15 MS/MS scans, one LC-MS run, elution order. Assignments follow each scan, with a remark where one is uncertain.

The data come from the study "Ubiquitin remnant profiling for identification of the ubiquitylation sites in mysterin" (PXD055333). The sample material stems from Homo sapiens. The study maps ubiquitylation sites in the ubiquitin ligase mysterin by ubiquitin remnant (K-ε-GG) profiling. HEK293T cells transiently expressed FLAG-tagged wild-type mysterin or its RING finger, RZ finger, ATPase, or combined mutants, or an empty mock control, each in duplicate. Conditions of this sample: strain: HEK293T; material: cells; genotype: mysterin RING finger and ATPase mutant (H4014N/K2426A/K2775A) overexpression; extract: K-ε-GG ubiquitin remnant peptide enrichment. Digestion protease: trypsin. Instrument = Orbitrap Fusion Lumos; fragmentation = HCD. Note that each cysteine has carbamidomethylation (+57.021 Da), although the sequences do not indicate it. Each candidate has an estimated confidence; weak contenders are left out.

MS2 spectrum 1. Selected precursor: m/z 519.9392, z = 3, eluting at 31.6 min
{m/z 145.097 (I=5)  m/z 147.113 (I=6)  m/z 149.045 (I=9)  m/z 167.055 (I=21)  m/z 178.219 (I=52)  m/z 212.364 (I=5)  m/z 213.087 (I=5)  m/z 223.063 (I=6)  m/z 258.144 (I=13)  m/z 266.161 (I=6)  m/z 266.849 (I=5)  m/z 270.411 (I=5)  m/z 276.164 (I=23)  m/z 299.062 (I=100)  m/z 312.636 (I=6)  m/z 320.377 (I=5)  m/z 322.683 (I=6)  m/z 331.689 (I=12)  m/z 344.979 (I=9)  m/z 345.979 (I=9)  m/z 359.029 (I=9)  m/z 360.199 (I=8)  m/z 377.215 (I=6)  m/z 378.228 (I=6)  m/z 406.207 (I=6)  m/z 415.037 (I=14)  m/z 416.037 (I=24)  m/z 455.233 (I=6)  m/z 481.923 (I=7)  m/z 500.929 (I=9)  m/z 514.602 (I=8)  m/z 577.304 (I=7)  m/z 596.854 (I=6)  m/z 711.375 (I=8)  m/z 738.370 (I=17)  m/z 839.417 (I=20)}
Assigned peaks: 147.113 y1 +K, 738.370 y6, 839.417 y7 +T, 266.161 b2 +HK, 360.199 b5^2+ +NPK[GG], 577.304 b9^2+, 258.144 y2-H2O
Leading candidate: HKNPK[GG]TGIYEEK
Confidence: 0.90
Organism: Homo sapiens | Measured neutral mass: 1556.796 Da

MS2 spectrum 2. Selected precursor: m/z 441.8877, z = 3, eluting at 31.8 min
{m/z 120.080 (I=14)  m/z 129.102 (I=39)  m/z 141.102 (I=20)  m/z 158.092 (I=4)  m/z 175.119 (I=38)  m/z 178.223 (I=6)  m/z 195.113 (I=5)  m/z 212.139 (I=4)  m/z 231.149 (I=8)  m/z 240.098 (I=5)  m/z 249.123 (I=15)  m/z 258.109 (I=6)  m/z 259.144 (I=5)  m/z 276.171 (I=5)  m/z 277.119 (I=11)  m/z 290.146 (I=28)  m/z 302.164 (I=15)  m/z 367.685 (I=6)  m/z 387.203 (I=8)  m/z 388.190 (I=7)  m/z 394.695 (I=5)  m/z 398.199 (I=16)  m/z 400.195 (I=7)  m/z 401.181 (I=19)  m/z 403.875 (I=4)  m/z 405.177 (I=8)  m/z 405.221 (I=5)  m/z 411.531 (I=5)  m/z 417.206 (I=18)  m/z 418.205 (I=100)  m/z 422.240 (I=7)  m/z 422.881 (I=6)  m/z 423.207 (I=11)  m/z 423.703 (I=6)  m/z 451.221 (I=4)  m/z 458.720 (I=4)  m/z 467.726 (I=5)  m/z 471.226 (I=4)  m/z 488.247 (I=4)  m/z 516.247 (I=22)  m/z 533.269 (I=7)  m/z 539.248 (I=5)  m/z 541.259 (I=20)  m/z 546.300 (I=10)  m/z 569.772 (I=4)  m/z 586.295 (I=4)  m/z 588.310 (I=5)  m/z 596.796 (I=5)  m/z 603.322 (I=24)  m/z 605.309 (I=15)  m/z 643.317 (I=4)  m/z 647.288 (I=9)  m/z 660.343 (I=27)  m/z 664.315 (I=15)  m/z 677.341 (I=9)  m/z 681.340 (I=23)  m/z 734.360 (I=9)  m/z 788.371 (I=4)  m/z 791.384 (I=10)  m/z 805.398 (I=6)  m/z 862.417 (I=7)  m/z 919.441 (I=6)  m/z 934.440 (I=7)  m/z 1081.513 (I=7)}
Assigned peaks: 175.119 y1 +R, 290.146 y2 +D, 418.205 y3 +Q, 660.343 y4 +K[GG], 791.384 y5 +M, 919.441 y6 +Q, 276.171 b2 +KF, 533.269 b4 +EQ, 664.315 b5 +M, 158.092 y1-NH3, 400.195 y3-H2O, 401.181 y3-NH3, 643.317 y4-NH3, 451.221 y6-H2O^2+, 259.144 b2-NH3, 387.203 b3-H2O, 388.190 b3-NH3, 516.247 b4-NH3, 647.288 b5-NH3, 240.098 int EQ-H2O, 249.123 int FE-CO, 258.109 int EQ, 277.119 int FE, 405.177 int FEQ, 120.080 imm(F)
Leading candidate: KFEQMK[GG]QDR
Confidence: 0.99
Organism: Homo sapiens | Measured neutral mass: 1322.641 Da

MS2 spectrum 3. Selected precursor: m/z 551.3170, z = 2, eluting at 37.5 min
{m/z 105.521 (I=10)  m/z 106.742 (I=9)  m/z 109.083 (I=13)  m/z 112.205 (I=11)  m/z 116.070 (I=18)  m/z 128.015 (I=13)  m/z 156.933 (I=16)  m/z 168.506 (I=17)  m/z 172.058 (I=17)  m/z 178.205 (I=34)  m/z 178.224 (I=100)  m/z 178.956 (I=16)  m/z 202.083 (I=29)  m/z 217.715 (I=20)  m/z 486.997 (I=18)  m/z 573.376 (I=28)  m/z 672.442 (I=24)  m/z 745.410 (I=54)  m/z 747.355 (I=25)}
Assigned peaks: 573.376 y4, 672.442 y5 +V, 202.083 b2 +NS
Leading candidate: NSEVVAIK[GG]K
Confidence: 0.75
Alternative assignments: NSEVVAIKK[GG] (0.15)
Organism: Homo sapiens | Measured neutral mass: 1100.619 Da

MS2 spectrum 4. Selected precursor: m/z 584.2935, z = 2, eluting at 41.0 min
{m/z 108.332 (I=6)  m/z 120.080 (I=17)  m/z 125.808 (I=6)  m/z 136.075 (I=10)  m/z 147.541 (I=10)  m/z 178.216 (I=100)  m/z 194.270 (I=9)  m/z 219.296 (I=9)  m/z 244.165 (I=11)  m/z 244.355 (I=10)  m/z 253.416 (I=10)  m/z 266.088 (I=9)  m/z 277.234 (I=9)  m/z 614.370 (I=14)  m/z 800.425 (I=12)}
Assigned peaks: 244.165 y2 +PK, 614.370 y5 +AGK[GG], 800.425 y7 +GE, 120.080 imm(F), 136.075 imm(Y)
Leading candidate: YGFGEAGK[GG]PK
Confidence: 0.90
Organism: Homo sapiens | Measured neutral mass: 1166.572 Da

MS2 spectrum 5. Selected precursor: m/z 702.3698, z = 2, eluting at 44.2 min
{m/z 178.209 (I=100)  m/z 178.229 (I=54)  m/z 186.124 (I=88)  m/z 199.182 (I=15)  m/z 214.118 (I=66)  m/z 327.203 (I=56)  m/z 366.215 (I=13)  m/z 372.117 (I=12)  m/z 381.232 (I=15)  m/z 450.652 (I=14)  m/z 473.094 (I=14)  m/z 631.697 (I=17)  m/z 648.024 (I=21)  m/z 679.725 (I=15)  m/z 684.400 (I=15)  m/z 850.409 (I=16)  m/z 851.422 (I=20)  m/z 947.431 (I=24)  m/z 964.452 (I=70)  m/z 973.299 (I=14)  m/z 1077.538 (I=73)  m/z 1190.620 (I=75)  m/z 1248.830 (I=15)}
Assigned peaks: 850.409 y6, 964.452 y7 +N, 1077.538 y8 +L, 1190.620 y9 +L, 214.118 b2 +NV, 327.203 b3 +L, 947.431 y7-NH3, 186.124 a2
Leading candidate: NVLLNNSEK[GG]MK
Confidence: 0.80
Alternative assignments: NVLLNNSEKMK[GG] (0.10)
Organism: Homo sapiens | Measured neutral mass: 1402.725 Da

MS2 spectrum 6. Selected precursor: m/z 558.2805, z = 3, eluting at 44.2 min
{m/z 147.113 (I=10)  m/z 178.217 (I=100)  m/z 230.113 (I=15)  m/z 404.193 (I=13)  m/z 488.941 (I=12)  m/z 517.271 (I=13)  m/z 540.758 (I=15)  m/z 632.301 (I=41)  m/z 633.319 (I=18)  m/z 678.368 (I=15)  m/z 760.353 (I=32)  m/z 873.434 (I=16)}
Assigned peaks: 404.193 y3 +NDR, 517.271 y4 +L, 632.301 y5 +D, 760.353 y6 +Q, 873.434 y7 +L, 230.113 b2 +TQ
Leading candidate: TQEK[GG]AQLQDLNDR
Confidence: 0.99
Organism: Homo sapiens | Measured neutral mass: 1671.820 Da

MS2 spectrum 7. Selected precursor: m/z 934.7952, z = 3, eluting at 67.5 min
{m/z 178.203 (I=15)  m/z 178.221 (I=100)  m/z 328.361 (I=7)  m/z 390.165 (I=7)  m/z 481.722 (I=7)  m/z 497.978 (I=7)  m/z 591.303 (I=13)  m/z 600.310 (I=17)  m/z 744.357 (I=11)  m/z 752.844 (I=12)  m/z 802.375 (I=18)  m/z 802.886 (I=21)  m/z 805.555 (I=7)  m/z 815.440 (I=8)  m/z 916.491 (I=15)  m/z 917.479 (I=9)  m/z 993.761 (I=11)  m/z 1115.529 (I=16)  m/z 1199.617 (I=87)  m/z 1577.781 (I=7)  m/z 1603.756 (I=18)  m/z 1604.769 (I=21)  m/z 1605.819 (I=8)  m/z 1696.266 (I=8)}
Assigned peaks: 815.440 y9, 916.491 y10 +T, 1199.617 y12 +PW, 600.310 y12^2+, 744.357 b6, 1115.529 b8 +K[GG]E, 752.844 b11^2+ +PEY, 1603.756 b12 +V, 802.375 b12^2+, 591.303 y12-H2O^2+, 390.165 int PEY, 1604.769 b12 isotope
Leading candidate: REESLEK[GG]EPEYVPWTATSGPGGIR
Confidence: 0.90
Organism: Homo sapiens | Measured neutral mass: 2801.364 Da

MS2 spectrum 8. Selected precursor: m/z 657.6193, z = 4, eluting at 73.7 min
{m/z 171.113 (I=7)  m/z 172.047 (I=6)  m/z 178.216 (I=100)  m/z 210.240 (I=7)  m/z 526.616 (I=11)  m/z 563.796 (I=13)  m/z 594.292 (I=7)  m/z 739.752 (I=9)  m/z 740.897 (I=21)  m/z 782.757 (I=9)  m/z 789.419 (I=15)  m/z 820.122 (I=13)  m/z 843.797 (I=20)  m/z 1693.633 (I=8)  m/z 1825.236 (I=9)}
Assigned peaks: 563.796 y8^2+, 740.897 y12^2+, 789.419 y13^2+ +P, 526.616 y13^3+, 171.113 b2 +VA
Leading candidate: VALEGLRPTIPPGISPHVCK[GG]LMK
Confidence: 0.55
Alternative assignments: VALEGLRPTIPPGISPHVCKLMK[GG] (0.05)
Measured neutral mass: 2626.448 Da

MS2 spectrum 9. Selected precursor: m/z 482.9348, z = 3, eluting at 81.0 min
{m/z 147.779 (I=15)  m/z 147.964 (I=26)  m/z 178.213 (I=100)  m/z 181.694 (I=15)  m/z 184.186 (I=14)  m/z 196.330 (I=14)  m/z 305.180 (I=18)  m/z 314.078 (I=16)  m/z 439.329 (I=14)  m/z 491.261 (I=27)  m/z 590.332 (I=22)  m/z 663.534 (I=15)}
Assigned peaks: 305.180 y3 +TGK, 491.261 y4 +W, 590.332 y5 +V
Leading candidate: ALK[GG]FPWVWTGK
Confidence: 0.90
Organism: Homo sapiens | Measured neutral mass: 1445.783 Da

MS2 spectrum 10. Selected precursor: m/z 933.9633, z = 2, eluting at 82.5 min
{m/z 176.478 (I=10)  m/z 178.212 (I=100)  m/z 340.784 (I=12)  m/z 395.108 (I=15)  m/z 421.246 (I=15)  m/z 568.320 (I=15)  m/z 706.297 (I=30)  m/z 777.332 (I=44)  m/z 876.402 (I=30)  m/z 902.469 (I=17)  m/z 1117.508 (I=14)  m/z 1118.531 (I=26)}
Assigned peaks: 706.297 y6, 777.332 y7 +A, 876.402 y8 +V, 1118.531 y9 +K[GG], 421.246 b4-H2O, 568.320 b5-H2O
Leading candidate: [Gln->pyro-Glu]-QLLTFYK[GG]VAGGCQER
Confidence: 0.90
Organism: Homo sapiens | Measured neutral mass: 1865.912 Da

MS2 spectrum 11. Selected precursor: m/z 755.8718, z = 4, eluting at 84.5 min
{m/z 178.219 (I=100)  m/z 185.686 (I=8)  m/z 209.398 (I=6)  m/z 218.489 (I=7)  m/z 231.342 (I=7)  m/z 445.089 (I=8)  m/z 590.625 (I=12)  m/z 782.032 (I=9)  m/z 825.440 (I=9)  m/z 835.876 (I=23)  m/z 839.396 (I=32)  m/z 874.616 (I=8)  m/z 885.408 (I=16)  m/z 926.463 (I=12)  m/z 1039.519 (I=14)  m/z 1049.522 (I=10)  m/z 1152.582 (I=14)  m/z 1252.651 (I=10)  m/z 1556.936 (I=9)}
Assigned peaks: 839.396 y7, 1039.519 y9 +TV, 1152.582 y10 +I, 835.876 b15^2+, 885.408 b16^2+ +V
Leading candidate: MK[GG]ETAHSVLGSDANDVVITVPFDFGEK
Confidence: 0.60
Measured neutral mass: 3019.458 Da

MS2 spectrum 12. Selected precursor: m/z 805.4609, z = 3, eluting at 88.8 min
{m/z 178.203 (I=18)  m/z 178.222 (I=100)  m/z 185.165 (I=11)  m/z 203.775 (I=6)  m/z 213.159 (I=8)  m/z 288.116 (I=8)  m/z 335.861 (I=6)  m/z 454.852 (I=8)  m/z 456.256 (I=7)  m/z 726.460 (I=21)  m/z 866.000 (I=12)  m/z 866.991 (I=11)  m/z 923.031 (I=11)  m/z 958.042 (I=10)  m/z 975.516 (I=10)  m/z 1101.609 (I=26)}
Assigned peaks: 726.460 y5, 1101.609 y19^2+, 213.159 b2 +VL, 185.165 a2, 288.116 int SEA
Leading candidate: VLSEAAISASLEKFEIPVK[GG]IR
Confidence: 0.60
Measured neutral mass: 2413.361 Da

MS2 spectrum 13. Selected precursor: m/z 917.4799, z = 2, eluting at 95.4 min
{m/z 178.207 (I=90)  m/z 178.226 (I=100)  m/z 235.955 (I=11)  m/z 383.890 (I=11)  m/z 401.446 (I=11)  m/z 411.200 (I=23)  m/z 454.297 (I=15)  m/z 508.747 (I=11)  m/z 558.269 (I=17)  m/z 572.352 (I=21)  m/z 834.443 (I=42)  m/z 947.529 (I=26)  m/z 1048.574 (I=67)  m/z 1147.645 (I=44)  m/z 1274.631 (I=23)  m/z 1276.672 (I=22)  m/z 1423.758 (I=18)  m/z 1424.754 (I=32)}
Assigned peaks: 572.352 y6, 834.443 y8 +FD, 947.529 y9 +I, 1048.574 y10 +T, 1147.645 y11 +V, 1276.672 y12 +E, 1423.758 y13 +F, 411.200 b3 +[Gln->pyro-Glu]-QGK[GG], 558.269 b4 +F
Leading candidate: [Gln->pyro-Glu]-QGK[GG]FEVTIFDLGGGIR
Confidence: 0.90
Organism: Homo sapiens | Measured neutral mass: 1832.945 Da

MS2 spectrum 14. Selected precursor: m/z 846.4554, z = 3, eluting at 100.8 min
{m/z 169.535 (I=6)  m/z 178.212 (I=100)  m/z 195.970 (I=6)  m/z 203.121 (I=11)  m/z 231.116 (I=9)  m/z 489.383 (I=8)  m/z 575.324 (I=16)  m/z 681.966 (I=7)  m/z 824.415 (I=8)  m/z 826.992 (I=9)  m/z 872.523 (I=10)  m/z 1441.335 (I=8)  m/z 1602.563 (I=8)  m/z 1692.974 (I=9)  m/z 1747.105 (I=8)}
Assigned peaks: 575.324 y5, 872.523 y8 +ALL, 826.992 y15^2+, 231.116 b2 +VM, 824.415 b14-H2O^2+, 203.121 a2
Leading candidate: VMETNYFGPVALTK[GG]ALLPSMIK
Confidence: 0.60
Measured neutral mass: 2536.344 Da

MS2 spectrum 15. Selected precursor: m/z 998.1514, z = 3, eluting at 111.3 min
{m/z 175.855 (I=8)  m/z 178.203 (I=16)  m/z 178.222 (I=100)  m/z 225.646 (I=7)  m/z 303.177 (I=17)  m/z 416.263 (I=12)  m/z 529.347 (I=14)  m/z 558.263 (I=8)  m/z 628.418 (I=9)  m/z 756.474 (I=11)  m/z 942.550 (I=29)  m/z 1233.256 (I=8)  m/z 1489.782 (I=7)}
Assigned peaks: 303.177 y3 +GAR, 416.263 y4 +I, 529.347 y5 +I, 628.418 y6 +V, 756.474 y7 +Q, 942.550 y8 +W, 558.263 b5-H2O
Leading candidate: [Gln->pyro-Glu]-QYTSLLGK[GG]MNSEEEDEVWQVIIGAR
Confidence: 0.90
Organism: Homo sapiens | Measured neutral mass: 2991.432 Da